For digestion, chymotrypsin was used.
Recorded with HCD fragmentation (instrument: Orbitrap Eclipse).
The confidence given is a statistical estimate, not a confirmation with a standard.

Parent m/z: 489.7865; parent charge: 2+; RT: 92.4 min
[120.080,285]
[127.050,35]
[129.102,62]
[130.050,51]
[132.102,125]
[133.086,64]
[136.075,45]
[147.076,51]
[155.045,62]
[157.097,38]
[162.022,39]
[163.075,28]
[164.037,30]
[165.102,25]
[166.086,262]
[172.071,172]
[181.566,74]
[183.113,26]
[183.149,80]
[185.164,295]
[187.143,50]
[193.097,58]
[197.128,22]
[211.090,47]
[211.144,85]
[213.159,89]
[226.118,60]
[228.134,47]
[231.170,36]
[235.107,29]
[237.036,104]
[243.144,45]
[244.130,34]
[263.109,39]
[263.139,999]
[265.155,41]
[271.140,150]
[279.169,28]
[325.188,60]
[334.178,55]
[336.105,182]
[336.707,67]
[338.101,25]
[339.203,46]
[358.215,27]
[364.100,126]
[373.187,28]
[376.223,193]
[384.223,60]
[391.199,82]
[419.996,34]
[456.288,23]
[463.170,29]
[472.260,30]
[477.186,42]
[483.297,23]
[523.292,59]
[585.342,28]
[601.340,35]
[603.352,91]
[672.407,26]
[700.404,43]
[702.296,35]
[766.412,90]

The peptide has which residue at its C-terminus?
Phenylalanine, i.e. F.

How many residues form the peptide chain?
Residues: 8.

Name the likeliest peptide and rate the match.
LVDKFPLF
How sure: confident, 99%

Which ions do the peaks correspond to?
F immonium 120.080
y(1) 166.086
a(2) 185.164
b(2) 213.159
y(2) 279.169
y(3)-18 358.215
y(3) 376.223
internal DKF 391.199
b(4) 456.288
y(4) 523.292
b(5)-18 585.342
b(5) 603.352
a(6) 672.407
b(6) 700.404
y(6) 766.412

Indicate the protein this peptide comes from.
Glycerol-3-phosphate dehydrogenase [NAD(+)], cytoplasmic (GPD1, P21695), residues 315 to 322.